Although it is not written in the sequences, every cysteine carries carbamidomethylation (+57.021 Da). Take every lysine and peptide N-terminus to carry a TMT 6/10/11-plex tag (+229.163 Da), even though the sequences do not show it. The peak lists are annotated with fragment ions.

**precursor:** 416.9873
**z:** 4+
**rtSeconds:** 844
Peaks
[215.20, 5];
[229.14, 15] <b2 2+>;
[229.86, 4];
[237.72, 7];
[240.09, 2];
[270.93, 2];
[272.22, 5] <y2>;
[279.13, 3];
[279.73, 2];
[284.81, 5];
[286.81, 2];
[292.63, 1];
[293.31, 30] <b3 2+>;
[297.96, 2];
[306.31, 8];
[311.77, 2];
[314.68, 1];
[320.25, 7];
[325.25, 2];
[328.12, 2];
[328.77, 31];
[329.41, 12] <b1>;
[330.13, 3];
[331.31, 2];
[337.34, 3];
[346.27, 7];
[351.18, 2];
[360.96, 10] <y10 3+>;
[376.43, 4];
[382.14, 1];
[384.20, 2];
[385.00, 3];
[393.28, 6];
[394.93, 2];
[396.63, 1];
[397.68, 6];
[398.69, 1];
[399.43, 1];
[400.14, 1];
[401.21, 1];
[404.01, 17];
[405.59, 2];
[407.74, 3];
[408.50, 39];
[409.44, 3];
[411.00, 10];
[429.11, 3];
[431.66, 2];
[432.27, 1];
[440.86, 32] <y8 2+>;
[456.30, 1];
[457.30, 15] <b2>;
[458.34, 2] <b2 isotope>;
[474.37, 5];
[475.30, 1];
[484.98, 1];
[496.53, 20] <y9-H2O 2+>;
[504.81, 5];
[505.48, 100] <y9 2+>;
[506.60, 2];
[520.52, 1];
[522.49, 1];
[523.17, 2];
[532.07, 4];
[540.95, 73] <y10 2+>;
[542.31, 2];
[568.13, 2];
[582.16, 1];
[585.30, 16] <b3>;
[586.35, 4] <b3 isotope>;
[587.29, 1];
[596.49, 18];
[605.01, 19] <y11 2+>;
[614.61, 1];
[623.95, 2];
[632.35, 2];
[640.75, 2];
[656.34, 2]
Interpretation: VQQAELHTGSLPR - 95%
Modifications: only the fixed ones | Formula: C69[13C]4H122N21[15N]O22 | Monoisotopic mass: 1663.9209 Da | Cleavages seen: 6 of 12 | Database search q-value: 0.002 | Observed mass: 1663.920 Da | Order taken from the database: L6-L11, P12-R13

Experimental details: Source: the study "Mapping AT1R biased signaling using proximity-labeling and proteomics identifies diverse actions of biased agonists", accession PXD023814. Species sampled: Homo sapiens. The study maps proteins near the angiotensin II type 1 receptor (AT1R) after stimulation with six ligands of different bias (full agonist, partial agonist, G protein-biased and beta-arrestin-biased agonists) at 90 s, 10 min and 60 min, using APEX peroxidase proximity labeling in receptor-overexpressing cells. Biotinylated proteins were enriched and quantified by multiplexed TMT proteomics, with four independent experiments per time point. The sample: material: cells (streptavidin-enriched proximity-labeled proteins); genotype: doxycycline-inducible AT1R-APEX overexpression; extract: biotin-streptavidin enrichment; method: TMT multiplexed labeling, Orbitrap. The enzyme used for digestion was trypsin. Dissociation method: CID. Fragments were measured at unit resolution, so match them within 0.5 m/z.